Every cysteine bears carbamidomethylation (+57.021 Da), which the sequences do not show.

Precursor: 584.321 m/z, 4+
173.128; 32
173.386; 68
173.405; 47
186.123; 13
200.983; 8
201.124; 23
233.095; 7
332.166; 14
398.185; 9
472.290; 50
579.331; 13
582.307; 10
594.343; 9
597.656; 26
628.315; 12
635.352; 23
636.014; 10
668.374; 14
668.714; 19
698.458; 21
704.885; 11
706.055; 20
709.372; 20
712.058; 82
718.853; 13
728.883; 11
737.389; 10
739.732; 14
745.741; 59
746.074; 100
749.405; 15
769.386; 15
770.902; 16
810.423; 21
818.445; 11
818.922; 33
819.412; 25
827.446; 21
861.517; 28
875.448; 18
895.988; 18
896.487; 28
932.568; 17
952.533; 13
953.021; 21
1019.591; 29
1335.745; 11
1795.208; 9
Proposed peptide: VTMVLHLDPATHSAYLLSLPR
Estimated probability: 0.99
Molecular formula: C106H172N28O29S; Calculated monoisotopic mass: 2333.2566 Da; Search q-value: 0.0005; Species: Ferrimicrobium acidiphilum; Stretches of unproven order: D8-H12, S18-R21
Peak identities:
472.290,y4
698.458,y6
861.517,y7
932.568,y8
1019.591,y9
770.902,y14++
827.446,y15++
895.988,y16++
597.656,y16+++
952.533,y17++
635.352,y17+++
668.374,y18+++
712.058,y19+++
745.741,y20+++
201.124,b2
332.166,b3
737.389,b14++
818.922,b15++
875.448,b16++
704.885,y13-NH3++
818.445,y15-H2O++
173.128,a2
233.095,internal TM
668.714,y18+++ M+1
746.074,y20+++ M+1
896.487,y16++ M+1

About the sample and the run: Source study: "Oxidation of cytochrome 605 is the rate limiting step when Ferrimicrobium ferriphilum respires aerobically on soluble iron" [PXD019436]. Species: Ferrimicrobium acidiphilum DSM 19497. Experimental condition: run type: fraction series; strain: DSM 19497; material: cells; fraction: basic reverse phase fraction 05. Proteins were subjected to digestion with trypsin. MS2 spectra: HCD, acquired on Orbitrap Fusion.